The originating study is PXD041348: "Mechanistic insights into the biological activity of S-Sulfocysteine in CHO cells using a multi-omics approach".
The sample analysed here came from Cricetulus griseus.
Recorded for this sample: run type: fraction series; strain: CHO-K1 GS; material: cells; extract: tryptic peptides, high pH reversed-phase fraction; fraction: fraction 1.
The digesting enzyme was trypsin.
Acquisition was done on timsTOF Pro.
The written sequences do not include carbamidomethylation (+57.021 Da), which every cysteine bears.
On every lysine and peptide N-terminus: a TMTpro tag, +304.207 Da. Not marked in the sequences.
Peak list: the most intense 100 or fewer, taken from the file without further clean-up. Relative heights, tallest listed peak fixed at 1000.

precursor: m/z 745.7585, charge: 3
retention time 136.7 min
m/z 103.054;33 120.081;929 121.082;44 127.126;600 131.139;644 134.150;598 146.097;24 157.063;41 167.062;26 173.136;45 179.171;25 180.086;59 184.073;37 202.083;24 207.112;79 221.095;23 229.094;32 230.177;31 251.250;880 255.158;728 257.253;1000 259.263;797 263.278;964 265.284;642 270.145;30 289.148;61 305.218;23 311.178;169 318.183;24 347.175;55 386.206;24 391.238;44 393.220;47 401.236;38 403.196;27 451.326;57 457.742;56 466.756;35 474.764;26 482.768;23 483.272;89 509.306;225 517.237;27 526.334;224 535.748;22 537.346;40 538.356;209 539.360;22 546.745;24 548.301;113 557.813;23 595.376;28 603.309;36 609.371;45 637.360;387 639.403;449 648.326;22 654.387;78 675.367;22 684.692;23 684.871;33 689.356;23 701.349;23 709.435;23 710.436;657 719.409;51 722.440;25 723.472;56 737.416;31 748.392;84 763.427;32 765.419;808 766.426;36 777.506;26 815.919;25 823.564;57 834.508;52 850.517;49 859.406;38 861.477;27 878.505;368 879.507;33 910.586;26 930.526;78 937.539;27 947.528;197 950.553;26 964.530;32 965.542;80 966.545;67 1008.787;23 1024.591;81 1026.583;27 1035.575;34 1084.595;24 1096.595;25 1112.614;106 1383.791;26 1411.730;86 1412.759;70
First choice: GFQQISFVNSIATSK
Estimated confidence: confident
Modifications: only the fixed ones; Chemical formula: C89[13C]14H165N21[15N]4O29; Precursor error: -0.9 ppm; Bonds covered: 13 of 14; Source protein: DNA topoisomerase 2-alpha (TOP2A, P41515); Protein positions: 306-320; Organism: Cricetulus griseus; Measured neutral mass: 2234.254 Da; Residues whose order the peaks leave open: N9-S10
Matched peaks:
- F immonium, 120.081
- b4, 765.419
- y4, 710.436
- reporter, 131.139
- reporter, 127.126
- reporter, 134.150
- y3, 639.403
- b3, 637.360
- b5, 878.505
- b2, 509.306
- y2, 538.356
- b6-H2O, 947.528
- b7, 1112.614
- b4-NH3, 748.392
- y7, 1024.591
- b6, 965.542
- b10, 1412.759
- b6 13C, 966.545
- y1, 451.326
- a5, 850.517
- a3, 609.371
- b4 13C, 766.426
- b5 13C, 879.507
- y14^2, 937.539
- b5-NH3, 861.477
- int. NSIA, 386.206
- tag ion, 305.218
- y2 13C, 539.360